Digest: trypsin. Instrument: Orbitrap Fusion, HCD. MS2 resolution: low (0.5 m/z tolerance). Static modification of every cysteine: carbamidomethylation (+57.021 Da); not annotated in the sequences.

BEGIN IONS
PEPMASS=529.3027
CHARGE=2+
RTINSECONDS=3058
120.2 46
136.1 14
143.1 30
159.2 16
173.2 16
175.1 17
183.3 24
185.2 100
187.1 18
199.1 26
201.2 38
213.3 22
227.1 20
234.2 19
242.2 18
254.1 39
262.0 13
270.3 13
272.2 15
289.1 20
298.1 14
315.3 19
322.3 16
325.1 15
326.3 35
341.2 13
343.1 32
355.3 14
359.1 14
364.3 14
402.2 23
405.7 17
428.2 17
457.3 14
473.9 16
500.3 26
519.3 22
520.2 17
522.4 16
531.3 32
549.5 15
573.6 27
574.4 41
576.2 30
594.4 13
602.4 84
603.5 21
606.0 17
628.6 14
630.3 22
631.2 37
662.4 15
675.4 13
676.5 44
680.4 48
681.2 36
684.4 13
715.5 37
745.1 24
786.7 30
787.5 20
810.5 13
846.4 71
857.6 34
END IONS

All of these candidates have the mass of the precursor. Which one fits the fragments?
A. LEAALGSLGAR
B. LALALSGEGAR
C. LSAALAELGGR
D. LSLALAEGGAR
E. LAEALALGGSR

Candidate C.

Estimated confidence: high, 99%
Ion assignments: a2 173.2, y1 175.1, b2-18 183.3, b2 201.2, b3 272.2, y3 289.1, a4 315.3, b4-18 325.1, b4 343.1, y4 402.2, y5 531.3, y6 602.4, y6 M+1 603.5, y7 715.5, y8 786.7, y9 857.6